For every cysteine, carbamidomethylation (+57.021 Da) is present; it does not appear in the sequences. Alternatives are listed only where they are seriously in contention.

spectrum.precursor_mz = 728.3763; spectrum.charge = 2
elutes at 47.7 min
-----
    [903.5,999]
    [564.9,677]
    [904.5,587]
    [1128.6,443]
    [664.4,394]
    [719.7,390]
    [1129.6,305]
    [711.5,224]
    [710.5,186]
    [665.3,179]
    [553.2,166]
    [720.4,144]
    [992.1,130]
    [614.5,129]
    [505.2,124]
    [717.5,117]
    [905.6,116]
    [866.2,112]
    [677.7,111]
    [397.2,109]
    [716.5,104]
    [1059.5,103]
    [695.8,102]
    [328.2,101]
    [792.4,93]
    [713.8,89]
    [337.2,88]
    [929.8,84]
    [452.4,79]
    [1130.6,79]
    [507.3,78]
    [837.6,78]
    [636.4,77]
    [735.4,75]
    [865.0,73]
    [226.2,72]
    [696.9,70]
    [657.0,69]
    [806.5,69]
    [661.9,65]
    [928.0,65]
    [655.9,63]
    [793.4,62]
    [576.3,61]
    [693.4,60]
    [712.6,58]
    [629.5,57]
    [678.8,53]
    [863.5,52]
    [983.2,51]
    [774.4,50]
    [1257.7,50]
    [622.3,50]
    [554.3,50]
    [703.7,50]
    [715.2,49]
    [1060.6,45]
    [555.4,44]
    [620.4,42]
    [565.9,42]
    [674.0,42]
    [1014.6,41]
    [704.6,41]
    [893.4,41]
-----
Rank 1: TPEPQPAAPAVSYK
Estimated confidence: 0.99
Alternative assignments: none
Molecular formula: C66H102N16O21
Monoisotopic mass: 1454.7405 Da
Intensity explained: 63%
Bonds covered: 8 of 13
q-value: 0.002
Stretches of unproven order: P4-Q5, P9-V11, S12-K14
Annotation:
397.2 → y3 +SYK
664.4 → y6 +PAV
735.4 → y7 +A
806.5 → y8 +A
903.5 → y9 +P
452.4 → y9^2
1128.6 → y11 +PQ
564.9 → y11^2
1257.7 → y12 +E
629.5 → y12^2
677.7 → y13^2 +P
328.2 → b3 +TPE
553.2 → b5 +PQ
792.4 → b8 +PAA
1059.5 → b11 +PAV
1014.6 → y10-NH3
774.4 → b8-H2O
622.3 → a6
693.4 → a7
719.7 → precursor-H2O^2
554.3 → b5+i
665.3 → y6+i
793.4 → b8+i
904.5 → y9+i
1060.6 → b11+i
1129.6 → y11+i

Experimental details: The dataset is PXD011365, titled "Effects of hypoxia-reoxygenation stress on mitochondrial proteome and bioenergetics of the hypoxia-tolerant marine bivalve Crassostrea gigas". The analysed material came from Magallana gigas. Proteins were subjected to digestion with trypsin. Fragmentation mode: CID. Fragment tolerance: 0.5 m/z.